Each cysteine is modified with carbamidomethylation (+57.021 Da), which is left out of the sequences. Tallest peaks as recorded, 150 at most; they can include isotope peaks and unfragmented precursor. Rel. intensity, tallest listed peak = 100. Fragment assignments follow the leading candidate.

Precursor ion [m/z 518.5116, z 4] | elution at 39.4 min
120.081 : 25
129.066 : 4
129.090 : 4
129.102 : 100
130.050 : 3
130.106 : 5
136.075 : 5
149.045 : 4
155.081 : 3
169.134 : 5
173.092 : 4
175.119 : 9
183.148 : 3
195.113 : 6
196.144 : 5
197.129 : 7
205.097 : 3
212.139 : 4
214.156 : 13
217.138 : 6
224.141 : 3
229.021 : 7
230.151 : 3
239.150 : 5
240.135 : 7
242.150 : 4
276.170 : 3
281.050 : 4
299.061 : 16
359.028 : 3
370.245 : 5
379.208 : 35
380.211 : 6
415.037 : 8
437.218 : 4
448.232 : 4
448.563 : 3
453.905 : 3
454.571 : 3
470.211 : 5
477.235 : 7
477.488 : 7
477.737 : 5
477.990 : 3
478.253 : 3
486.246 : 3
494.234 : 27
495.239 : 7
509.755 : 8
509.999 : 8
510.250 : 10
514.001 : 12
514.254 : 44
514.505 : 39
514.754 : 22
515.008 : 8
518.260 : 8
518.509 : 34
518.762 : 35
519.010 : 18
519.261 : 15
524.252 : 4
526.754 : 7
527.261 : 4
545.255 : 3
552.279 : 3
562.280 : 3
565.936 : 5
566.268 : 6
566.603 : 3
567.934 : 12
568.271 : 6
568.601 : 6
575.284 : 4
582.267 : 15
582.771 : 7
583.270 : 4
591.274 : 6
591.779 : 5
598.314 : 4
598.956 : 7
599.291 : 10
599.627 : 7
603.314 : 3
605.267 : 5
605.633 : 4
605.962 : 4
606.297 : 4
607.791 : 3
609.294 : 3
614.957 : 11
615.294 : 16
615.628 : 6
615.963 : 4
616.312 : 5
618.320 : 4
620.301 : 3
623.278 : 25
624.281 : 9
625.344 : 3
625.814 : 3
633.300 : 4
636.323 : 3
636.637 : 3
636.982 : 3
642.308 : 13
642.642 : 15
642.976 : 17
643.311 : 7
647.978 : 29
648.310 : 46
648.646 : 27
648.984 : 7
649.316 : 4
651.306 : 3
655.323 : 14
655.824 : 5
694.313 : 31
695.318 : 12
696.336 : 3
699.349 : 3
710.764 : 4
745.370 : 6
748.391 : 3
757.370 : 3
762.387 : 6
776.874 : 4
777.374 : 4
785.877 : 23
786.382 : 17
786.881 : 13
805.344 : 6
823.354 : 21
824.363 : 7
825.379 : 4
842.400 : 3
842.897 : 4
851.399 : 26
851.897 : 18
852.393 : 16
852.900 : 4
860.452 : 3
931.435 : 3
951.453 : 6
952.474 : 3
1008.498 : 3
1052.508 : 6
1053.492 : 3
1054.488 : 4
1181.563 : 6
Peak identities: 175.119 -> y1 +R; 379.208 -> y3 +GF; 494.234 -> y4 +D; 623.278 -> y5 +E; 694.313 -> y6 +A; 823.354 -> y7 +E; 951.453 -> y8 +K; 1052.508 -> y9 +T; 526.754 -> y9²⁺; 591.274 -> y10²⁺ +E; 655.323 -> y11²⁺ +K; 437.218 -> y11³⁺; 486.246 -> y12³⁺ +F; 757.370 -> y13²⁺ +G; 785.877 -> y14²⁺ +G; 524.252 -> y14³⁺; 851.399 -> y15²⁺ +M; 567.934 -> y15³⁺; 605.633 -> y16³⁺ +I; 648.310 -> y17³⁺ +Q; 370.245 -> b3 +KQI; 762.387 -> b7; 605.267 -> y5-H2O; 805.344 -> y7-H2O; 582.267 -> y10-H2O²⁺; 776.874 -> y14-H2O²⁺; 777.374 -> y14-NH3²⁺; 842.400 -> y15-H2O²⁺; 842.897 -> y15-NH3²⁺; 239.150 -> b2-H2O; 240.135 -> b2-NH3; 120.081 -> b2-H2O²⁺; 745.370 -> b7-NH3; 552.279 -> b10-NH3²⁺; 514.254 -> p-NH3⁴⁺; 518.509 -> p⁴⁺; 205.097 -> internal GF; 212.139 -> internal TK-H2O; 214.156 -> internal QI-CO; 230.151 -> internal TK; 242.150 -> internal QI; 276.170 -> internal FK; 380.211 -> y3 iso1; 495.239 -> y4 iso1; 514.505 -> p-NH3⁴⁺ iso1; 514.754 -> p-NH3⁴⁺ iso2; 515.008 -> p-NH3⁴⁺ iso3; 518.762 -> p⁴⁺ iso1; 519.010 -> p⁴⁺ iso2; 519.261 -> p⁴⁺ iso3; 568.271 -> y15³⁺ iso1; 568.601 -> y15³⁺ iso2; 582.771 -> y10-H2O²⁺ iso1; 583.270 -> y10-H2O²⁺ iso2; 591.779 -> y10²⁺ iso1; 605.962 -> y16³⁺ iso1; 606.297 -> y16³⁺ iso2; 624.281 -> y5 iso1; 648.646 -> y17³⁺ iso1; 648.984 -> y17³⁺ iso2; 649.316 -> y17³⁺ iso3; 655.824 -> y11²⁺ iso1; 695.318 -> y6 iso1; 786.382 -> y14²⁺ iso1; 786.881 -> y14²⁺ iso2; 824.363 -> y7 iso1; 851.897 -> y15²⁺ iso1; 852.393 -> y15²⁺ iso2; 852.900 -> y15²⁺ iso3
Candidate: KQIMGGFKETKEAEDGFR
How sure: very high
Next best: none
Formula: C90H143N25O29S | Calculated monoisotopic mass: 2070.0204 Da | Precursor error: -1.5 ppm | Intensity explained: 60% | Bond coverage: 16 of 17 | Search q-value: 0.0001 | Precursor neutral mass: 2070.017 Da | Residues the ladder does not order: G16-F17

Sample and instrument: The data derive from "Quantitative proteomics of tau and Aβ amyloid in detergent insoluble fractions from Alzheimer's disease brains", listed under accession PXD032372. Organism(s): Homo sapiens. Recorded for this sample: material: frontal cortex; clinical group: Alzheimer's disease. enzyme=Lys-N. Spectra were recorded on Orbitrap Eclipse using HCD fragmentation.